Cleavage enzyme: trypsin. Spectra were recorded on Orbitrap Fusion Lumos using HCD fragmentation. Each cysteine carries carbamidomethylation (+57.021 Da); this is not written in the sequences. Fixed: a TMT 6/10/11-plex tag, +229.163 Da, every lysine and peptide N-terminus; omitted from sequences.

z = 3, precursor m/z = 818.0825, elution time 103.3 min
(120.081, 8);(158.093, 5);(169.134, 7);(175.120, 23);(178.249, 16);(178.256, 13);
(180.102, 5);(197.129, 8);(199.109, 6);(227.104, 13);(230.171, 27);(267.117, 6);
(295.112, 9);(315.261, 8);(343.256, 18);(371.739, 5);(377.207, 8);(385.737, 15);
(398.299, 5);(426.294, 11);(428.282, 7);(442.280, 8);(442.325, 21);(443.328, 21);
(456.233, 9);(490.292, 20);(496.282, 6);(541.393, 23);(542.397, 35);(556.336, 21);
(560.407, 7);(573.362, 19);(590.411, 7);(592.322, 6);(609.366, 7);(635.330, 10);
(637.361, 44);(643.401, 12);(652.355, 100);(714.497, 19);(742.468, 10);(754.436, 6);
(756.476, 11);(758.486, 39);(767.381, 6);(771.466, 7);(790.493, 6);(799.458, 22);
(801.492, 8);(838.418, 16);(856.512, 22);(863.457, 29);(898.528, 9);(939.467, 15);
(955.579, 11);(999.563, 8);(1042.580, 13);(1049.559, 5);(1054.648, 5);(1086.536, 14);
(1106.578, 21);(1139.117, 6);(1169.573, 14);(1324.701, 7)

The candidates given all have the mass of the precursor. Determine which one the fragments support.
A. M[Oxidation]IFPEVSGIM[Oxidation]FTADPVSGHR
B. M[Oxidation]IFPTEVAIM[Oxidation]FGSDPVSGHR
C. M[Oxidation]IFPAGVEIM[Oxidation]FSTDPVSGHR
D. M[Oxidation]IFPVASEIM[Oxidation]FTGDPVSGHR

Choice A, M[Oxidation]IFPEVSGIM[Oxidation]FTADPVSGHR.

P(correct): 99%
Fragment assignments: y(1) = 175.120, y(4) = 456.233, y(6) = 652.355, y(7) = 767.381, y(8) = 838.418, y(9) = 939.467, y(10) = 1086.536, b(1) = 377.207, b(2) = 490.292, b(3) = 637.361, b(5) = 863.457, b(7) = 1049.559, b(8) = 1106.578, y(1)-NH3 = 158.093, y(6)-NH3 = 635.330, y(11)-CH4SO = 1169.573, b(2)-CH4SO = 426.294, b(3)-CH4SO = 573.362, b(5)-CH4SO = 799.458, b(6)-CH4SO = 898.528, b(8)-CH4SO = 1042.580, a(3) = 609.366, imm(F) = 120.081, intact tag = 230.171